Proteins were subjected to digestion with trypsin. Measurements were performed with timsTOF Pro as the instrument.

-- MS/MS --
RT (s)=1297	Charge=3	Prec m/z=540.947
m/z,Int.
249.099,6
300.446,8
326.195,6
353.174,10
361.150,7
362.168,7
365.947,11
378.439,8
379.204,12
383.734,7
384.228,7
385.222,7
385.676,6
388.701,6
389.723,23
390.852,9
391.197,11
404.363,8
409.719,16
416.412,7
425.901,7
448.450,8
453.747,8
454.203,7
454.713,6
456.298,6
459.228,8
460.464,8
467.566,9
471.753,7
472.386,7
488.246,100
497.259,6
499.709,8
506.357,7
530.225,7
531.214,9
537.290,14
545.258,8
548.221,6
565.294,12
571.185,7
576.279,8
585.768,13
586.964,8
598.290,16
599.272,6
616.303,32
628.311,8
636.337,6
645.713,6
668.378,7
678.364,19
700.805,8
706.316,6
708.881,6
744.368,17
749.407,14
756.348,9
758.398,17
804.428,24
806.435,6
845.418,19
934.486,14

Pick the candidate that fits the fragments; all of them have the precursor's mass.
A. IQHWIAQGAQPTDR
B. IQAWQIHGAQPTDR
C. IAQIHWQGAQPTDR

(A)
Matched b and y fragment ions: 9 for A, 5 for B and 7 for C.

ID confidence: firm, 99%
Annotation: 379.204 -> b3 | 391.197 -> y3 | 459.228 -> b8-NH3^2 | 488.246 -> y4 | 537.290 -> a4 | 565.294 -> b4 | 598.290 -> y5-H2O | 599.272 -> y5-NH3 | 616.303 -> y5 | 678.364 -> b5 | 744.368 -> y7 | 749.407 -> b6 | 934.486 -> b8